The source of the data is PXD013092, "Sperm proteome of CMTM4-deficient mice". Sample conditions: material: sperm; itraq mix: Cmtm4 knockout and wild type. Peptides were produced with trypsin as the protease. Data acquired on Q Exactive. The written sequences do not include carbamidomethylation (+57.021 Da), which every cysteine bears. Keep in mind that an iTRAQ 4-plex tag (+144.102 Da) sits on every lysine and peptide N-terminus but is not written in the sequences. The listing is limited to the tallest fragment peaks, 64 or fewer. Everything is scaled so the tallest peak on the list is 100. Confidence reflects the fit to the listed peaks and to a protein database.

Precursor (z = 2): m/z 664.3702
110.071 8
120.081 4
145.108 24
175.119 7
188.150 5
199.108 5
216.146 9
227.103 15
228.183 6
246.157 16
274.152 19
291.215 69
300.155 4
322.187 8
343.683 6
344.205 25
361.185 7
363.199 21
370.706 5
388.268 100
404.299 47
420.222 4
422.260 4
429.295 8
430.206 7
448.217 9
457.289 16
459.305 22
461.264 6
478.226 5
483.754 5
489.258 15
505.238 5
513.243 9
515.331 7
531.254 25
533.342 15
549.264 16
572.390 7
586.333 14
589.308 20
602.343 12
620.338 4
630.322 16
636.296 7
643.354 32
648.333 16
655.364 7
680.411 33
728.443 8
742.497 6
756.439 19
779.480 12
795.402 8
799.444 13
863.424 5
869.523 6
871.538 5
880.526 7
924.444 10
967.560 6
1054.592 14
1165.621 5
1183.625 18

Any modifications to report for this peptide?
Nope.

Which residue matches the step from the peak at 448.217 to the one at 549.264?
A residue mass of 101.048, that of threonine (T), matches the observed gap of 101.047.

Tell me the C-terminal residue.
K (lysine).

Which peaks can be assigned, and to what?
m/z 291.215: y1
m/z 404.299: y2
m/z 533.342: y3
m/z 680.411: y4
m/z 779.480: y5
m/z 880.526: y6
m/z 967.560: y7
m/z 1054.592: y8
m/z 274.152: b1
m/z 361.185: b2
m/z 448.217: b3
m/z 549.264: b4
m/z 648.333: b5
m/z 795.402: b6
m/z 924.444: b7
m/z 515.331: y3-H2O
m/z 430.206: b3-H2O
m/z 531.254: b4-H2O
m/z 630.322: b5-H2O
m/z 246.157: a1
m/z 420.222: a3
m/z 620.338: a5
m/z 655.364: precursor-H2O++
m/z 120.081: imm. F
m/z 145.108: whole tag

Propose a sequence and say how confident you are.
1. ESSTVFELK | 0.99